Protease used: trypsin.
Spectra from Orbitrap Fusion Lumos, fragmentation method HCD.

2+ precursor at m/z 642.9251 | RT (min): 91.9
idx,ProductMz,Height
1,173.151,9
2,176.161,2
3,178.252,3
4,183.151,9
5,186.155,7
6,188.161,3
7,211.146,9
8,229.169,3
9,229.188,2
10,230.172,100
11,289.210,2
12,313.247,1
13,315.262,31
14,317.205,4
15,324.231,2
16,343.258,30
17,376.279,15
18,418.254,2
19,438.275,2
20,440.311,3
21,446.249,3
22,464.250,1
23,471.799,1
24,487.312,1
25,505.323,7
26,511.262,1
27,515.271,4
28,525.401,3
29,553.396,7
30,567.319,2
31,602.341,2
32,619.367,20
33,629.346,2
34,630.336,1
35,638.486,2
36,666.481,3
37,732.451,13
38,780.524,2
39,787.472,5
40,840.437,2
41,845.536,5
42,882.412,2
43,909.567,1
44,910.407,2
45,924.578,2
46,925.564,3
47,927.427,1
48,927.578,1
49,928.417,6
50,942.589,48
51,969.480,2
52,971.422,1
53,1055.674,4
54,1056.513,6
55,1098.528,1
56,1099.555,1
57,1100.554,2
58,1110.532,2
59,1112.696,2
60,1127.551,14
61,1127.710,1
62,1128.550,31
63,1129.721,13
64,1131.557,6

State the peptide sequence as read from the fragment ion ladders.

Precursor record: m/z 642.9251 | charge 2+ | neutral mass 1283.836 Da.

y series from the C-terminal end, starting value H2O + H+ (19.018):
y1 376.279: +357.261 = K(+229.16)
y2 505.323: +129.044 = E
y3 619.367: +114.044 = N
y4 732.451: +113.084 = L/I
y5 845.536: +113.085 = L/I
y6 942.589: +97.053 = P
Gap from the last y ion to MH+: 342.25 = L/I with the terminal +229.16

b-ion ladder, read starting at the N-terminus, from a single proton (1.007):
b1 343.258: +342.251 = L/I with the terminal +229.16
b2 440.311: +97.053 = P
b3 553.396: +113.085 = L/I
b4 666.481: +113.085 = L/I
b5 780.524: +114.043 = N
b6 909.567: +129.043 = E
MH+ minus water minus the last b ion: 357.27 = K(+229.16)

The matching sequence is [TMT6plex]-LPLINEK[TMT6plex], which has a calculated mass of 1283.822 Da. The ladders do not distinguish L from I.

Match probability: 0.99
Assigned peaks: y1 376.279, y2 505.323, y3 619.367, y4 732.451, y5 845.536, y6 942.589, y6++ 471.799, b1 343.258, b2 440.311, b3 553.396, b4 666.481, b5 780.524, b6 909.567, y2-H2O 487.312, y3-NH3 602.341, y6-H2O 924.578, y6-NH3 925.564, a1 315.262, a3 525.401, a4 638.486, int PL-CO 183.151, int PL 211.146, int PLI 324.231, int PLIN 438.275, int PLINE 567.319, cleaved tag 230.172